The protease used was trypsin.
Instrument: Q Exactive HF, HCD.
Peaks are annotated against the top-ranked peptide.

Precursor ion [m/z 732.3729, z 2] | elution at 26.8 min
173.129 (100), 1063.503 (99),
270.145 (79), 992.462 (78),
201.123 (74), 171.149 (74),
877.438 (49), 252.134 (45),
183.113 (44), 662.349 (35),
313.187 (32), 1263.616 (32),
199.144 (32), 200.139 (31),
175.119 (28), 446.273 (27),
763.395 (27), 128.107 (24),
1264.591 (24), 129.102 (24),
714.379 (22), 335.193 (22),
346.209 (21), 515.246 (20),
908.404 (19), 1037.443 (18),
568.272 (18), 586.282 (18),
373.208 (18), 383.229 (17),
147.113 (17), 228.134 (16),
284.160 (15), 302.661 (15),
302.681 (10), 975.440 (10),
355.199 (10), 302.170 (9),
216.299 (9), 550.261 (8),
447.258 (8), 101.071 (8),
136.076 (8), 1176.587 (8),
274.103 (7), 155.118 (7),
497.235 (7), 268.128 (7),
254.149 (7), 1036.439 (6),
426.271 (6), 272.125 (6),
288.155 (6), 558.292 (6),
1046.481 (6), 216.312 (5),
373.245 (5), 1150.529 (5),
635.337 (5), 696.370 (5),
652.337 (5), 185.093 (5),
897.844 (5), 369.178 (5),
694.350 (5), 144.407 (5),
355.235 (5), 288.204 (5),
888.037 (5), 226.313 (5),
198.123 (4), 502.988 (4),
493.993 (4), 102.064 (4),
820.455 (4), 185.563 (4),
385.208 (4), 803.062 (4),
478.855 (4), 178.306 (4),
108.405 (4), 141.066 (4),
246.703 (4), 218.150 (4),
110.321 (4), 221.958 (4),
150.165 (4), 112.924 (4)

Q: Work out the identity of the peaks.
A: [(175.119, "y1"), (288.204, "y2"), (446.273, "y4"), (662.349, "y6"), (763.395, "y7"), (877.438, "y8"), (992.462, "y9"), (1063.503, "y10"), (1176.587, "y11"), (1263.616, "y12"), (201.123, "b2"), (288.155, "b3"), (558.292, "y5-NH3"), (975.440, "y9-NH3"), (1046.481, "y10-NH3"), (183.113, "b2-H2O"), (270.145, "b3-H2O"), (383.229, "b4-H2O"), (173.129, "a2"), (274.103, "int(SEG)"), (284.160, "int(TSL-H2O)"), (302.170, "int(TSL)"), (373.208, "int(TSLA)")]

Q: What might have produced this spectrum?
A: VTSLADNTSEGTLR, 99%

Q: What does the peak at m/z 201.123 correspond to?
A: Assignment for m/z 201.123: b2, i.e. the first 2 residues (VT), charge 1+.

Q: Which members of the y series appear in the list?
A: y1, y2, y4, y6, y7, y8, y9, y10, y11 and y12.

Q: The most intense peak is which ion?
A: What appears at m/z 173.129 is a2, namely the first 2 residues (VT), charge 1+, minus CO.